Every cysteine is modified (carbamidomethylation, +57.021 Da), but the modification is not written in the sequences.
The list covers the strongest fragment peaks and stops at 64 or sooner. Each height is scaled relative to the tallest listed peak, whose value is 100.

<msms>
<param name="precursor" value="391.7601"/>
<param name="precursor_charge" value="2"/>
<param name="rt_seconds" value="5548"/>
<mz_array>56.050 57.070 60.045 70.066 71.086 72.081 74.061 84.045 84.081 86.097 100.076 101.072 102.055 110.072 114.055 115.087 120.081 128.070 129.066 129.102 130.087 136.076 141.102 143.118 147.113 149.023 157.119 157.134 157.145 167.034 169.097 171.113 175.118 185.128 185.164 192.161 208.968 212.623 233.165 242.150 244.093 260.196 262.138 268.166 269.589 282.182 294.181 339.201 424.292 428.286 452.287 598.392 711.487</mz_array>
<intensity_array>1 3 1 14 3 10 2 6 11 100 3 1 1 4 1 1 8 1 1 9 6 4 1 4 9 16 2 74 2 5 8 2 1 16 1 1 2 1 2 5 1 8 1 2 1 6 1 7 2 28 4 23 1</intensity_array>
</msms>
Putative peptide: ALGLPALK
Estimated confidence: strong
Molecular formula: C37H67N9O9 | Calculated mass: 781.5062 Da | Precursor error: -0.7 ppm | Bond coverage: 6 of 7 | Precursor neutral mass: 781.506 Da | Peptide ends: one end was not made by the enzyme | Stretches of unproven order: A1-L2
Identified fragments:
y1 147.113
y2 260.196
y4 428.286
y6 598.392
b2 185.128
b3 242.150
b5 452.287
y1-H2O 129.102
y1-NH3 130.087
a2 157.134
a5 424.292
internal PA-CO 141.102
internal LG-CO 143.118
internal PA 169.097
internal LG 171.113
internal GLP 268.166
internal LPA 282.182
internal GLPA 339.201
P immonium 70.066
K-NH3 immonium 84.081
L/I immonium 86.097

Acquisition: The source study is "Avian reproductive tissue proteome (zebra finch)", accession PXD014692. The sample material stems from Taeniopygia guttata. The study characterises the germline-restricted chromosome (GRC) of the zebra finch and tests whether GRC-linked gene paralogs are translated. Testes from seven males and ovaries from two females were analysed by gel-fractionated shotgun proteomics, searching for peptides specific to GRC-linked versus autosomal paralogs. Gonads dounced in RIPA buffer, 150 µg protein run on NuPAGE gel, 4 molecular-weight fractions per sample, in-gel trypsin digestion, StageTip desalting; EASY-nLC 1200 C18 215-min gradient, Q Exactive HF Top20 DDA, MaxQuant LFQ. Recorded for this sample: run type: fraction series; extract: RIPA buffer protein extract, SDS-PAGE in-gel tryptic digest. Proteolysis: trypsin. Fragmentation technique: HCD.